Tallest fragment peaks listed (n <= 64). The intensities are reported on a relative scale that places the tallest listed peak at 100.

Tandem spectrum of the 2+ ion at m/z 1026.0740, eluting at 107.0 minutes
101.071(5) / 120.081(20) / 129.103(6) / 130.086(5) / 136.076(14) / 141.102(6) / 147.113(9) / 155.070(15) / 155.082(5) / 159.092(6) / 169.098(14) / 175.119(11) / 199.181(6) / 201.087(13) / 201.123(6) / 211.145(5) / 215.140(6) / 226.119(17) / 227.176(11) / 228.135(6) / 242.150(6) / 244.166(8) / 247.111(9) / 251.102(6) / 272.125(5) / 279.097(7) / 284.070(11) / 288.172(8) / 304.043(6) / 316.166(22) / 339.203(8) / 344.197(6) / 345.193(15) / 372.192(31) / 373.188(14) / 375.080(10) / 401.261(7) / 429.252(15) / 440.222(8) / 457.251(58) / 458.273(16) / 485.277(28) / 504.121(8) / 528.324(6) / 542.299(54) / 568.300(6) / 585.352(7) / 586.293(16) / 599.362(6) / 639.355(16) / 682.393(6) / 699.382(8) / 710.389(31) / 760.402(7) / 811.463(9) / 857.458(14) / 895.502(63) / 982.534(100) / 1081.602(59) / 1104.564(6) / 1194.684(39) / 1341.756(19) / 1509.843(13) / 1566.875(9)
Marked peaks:
101.071 immonium Q
120.081 immonium F
141.102 int PA-CO
155.082 int GP
169.098 int PA
175.119 y1
199.181 int LL-CO
226.119 int GPA
227.176 int LL
316.166 int PAF
339.203 int LGPA
344.197 a3
372.192 b3
373.188 int GPAF
429.252 int PAFL
440.222 y4-NH3
457.251 y4
485.277 b4
542.299 b5
586.293 y5
639.355 b6
682.393 a7
699.382 y6
710.389 b7
857.458 b8
895.502 y8
982.534 y9
1081.602 y10
1194.684 y11
1341.756 y12
1509.843 y14
1566.875 y15
Putative peptide: [-17.0265]-QFLLGPAFLVSPVLEPNAR
Chance of being right: 0.99
PTMs: cyclisation to pyroglutamate on the N-terminus | Error: +4.0 ppm | Intensity explained: 74% | Bond coverage: 13 of 18 | Protein: Sucrase-isomaltase, intestinal (Mgam, A0A571BF69) | Residues the ladder does not order: Q1-L3, P12-V13, P16-A18

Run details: The study's record names Homo sapiens and Mus musculus. Cleavage enzyme: trypsin. MS2 fragmentation method: HCD.